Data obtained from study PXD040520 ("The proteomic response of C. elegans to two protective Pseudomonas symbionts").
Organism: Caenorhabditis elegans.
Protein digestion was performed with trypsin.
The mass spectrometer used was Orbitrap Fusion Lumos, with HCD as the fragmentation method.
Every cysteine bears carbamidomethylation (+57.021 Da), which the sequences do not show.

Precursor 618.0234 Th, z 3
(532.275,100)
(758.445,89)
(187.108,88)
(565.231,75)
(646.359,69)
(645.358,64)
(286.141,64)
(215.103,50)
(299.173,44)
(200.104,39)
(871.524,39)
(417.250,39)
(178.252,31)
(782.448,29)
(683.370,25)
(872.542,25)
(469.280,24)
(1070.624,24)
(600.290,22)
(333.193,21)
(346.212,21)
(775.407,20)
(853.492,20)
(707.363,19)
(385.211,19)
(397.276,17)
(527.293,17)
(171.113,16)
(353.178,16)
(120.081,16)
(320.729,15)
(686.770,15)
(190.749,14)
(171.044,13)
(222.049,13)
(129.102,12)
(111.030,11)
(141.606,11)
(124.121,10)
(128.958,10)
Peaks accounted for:
346.212 y(3) +AQK
417.250 y(4) +A
532.275 y(5) +N[Deamidated]
645.358 y(6) +L
758.445 y(7) +L
871.524 y(8) +I
1070.624 y(10) +AQ
215.103 b(2) +DV
286.141 b(3) +A
385.211 b(4) +V
683.370 b(7) +QAV
782.448 b(8) +V
853.492 b(9) +A
129.102 y(1)-H2O
187.108 a(2)
171.113 internal VA
200.104 internal QA
299.173 internal AVQ
First choice: DVAVQAVVAQILLN[Deamidated]AAQK
Assignment confidence: very strong, 99%
Not ruled out: none found
Modifications: deamidation on N14
Theoretical neutral mass: 1851.0466 Da
Error: +1.0 ppm
Matched intensity: 62%
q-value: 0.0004
Species: Caenorhabditis elegans
Measured neutral mass: 1851.048 Da